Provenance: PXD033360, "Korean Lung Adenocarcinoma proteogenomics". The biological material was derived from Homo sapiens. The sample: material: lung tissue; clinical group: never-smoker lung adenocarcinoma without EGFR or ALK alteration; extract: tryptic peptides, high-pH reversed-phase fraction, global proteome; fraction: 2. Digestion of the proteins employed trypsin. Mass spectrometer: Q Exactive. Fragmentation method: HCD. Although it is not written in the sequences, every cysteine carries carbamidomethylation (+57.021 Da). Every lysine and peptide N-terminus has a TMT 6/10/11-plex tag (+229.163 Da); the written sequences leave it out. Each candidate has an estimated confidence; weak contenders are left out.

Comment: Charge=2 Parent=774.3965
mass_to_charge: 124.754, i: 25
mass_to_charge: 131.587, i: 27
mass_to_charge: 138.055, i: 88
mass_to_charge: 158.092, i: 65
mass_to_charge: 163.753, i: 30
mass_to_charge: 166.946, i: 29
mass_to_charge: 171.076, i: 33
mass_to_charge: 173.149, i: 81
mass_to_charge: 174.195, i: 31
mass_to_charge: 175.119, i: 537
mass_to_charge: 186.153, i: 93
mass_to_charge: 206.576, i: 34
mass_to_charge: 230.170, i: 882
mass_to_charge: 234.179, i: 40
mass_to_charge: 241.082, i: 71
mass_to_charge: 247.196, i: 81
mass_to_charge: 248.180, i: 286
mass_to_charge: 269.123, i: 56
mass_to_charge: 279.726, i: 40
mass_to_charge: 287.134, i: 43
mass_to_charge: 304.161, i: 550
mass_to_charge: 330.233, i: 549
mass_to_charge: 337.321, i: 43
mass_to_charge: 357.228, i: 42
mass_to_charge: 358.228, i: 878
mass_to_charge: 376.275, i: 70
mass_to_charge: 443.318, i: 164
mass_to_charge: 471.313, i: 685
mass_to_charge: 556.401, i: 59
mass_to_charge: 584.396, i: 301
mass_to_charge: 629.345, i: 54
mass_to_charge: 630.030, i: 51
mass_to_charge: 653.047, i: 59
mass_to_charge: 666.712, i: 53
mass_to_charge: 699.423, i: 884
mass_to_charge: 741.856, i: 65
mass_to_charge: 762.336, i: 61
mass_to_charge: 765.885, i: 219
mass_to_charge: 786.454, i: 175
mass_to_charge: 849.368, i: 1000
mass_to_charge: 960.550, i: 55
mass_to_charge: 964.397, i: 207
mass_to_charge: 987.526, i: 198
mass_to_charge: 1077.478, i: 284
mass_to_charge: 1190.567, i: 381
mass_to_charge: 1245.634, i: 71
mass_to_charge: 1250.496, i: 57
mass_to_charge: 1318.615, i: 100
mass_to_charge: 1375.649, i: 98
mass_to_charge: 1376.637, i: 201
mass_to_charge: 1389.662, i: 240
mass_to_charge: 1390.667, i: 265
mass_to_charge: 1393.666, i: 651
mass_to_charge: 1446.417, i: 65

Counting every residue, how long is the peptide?
The peptide has 11 residues.

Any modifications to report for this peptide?
Nope.

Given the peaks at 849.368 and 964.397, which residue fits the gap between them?
The interval measures 115.029 and matches aspartate (D), residue mass 115.027.

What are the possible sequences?
QLLDSSNQEER
Assignment confidence: very high, 99%

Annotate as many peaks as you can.
849.368 is y7; 699.423 is b4; 230.170 is tag ion; 358.228 is b1; 471.313 is b2; 304.161 is y2; 330.233 is a1; 175.119 is y1; 1190.567 is y10; 584.396 is b3; 1077.478 is y9; 765.885 is p-NH3++; 964.397 is y8; 987.526 is b7; 786.454 is b5; 443.318 is a2; 158.092 is y1-NH3; 762.336 is y6; 556.401 is a3; 287.134 is y2-NH3